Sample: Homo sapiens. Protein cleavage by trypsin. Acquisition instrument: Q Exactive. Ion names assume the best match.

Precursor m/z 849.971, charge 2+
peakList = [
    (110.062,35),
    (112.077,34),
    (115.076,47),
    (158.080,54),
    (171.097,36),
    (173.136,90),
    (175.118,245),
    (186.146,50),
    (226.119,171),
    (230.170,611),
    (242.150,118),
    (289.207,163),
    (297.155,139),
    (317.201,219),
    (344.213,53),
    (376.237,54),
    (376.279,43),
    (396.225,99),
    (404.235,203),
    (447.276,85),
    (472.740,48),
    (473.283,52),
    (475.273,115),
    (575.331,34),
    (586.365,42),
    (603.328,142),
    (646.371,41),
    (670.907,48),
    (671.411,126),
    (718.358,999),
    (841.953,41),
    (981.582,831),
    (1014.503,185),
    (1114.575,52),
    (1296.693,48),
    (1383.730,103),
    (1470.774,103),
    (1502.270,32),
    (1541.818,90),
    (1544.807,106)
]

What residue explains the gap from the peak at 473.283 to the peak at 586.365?
Subtraction gives 113.082, which matches the residue mass of leucine or isoleucine (L/I) (113.084).

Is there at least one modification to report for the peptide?
Yes. On the peptide: a TMT 6/10/11-plex tag on the N-terminus.

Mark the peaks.
175.118: y1; 473.283: y5; 586.365: y6; 981.582: y10; 317.201: b1; 404.235: b2; 475.273: b3; 603.328: b4; 718.358: b5; 1014.503: b8; 289.207: a1; 376.237: a2; 447.276: a3; 575.331: a4; 226.119: int PQ; 242.150: int LGA; 297.155: int PQA; 396.225: int PQAV; 230.170: tag ion

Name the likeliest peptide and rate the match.
- [TMT6plex]-SSAQDPQAVLGALGR [0.99]

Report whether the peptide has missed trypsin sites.
No site was missed.